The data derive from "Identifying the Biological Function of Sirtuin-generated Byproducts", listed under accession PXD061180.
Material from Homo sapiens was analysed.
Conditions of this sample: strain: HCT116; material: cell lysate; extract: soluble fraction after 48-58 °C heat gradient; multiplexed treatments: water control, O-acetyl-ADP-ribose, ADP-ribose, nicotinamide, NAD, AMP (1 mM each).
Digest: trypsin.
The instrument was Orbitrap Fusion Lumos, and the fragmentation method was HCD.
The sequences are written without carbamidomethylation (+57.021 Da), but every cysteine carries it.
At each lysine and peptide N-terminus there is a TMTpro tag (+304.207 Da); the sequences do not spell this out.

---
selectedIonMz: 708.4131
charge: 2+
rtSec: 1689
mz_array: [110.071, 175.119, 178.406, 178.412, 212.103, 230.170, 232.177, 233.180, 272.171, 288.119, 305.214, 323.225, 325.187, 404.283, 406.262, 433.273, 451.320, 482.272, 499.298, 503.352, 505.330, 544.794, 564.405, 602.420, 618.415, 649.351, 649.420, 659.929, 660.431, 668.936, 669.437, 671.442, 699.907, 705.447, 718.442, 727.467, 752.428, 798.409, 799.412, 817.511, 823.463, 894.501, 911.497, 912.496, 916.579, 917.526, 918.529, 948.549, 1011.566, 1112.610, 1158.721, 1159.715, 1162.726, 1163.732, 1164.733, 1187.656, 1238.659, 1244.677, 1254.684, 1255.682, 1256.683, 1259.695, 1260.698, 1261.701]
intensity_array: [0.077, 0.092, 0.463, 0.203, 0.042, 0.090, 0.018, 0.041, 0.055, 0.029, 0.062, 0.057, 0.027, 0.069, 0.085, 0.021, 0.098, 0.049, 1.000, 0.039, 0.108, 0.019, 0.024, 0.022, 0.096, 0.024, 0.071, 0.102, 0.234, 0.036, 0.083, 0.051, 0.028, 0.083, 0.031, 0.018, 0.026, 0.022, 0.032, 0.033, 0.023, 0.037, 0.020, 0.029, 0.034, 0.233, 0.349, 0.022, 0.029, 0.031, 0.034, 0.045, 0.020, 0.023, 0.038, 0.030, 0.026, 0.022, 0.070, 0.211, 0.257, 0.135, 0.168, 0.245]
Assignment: TVISPDPNLR (prob. 0.99)
PTMs: only the fixed ones; Explained intensity: 32%; Bond coverage: 6 of 9; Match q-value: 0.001; Neutral mass: 1414.812 Da; Order not shown by the fragments: P5-D6, P7-L9
Ion assignments: 175.12 y1+, 305.21 whole tag, 325.19 int PNL, 406.26 b1+, 482.27 y4-NH3+, 499.30 y4+, 505.33 b2+, 618.42 b3+, 705.45 b4+, 798.41 y7+, 911.50 y8+, 917.53 b6+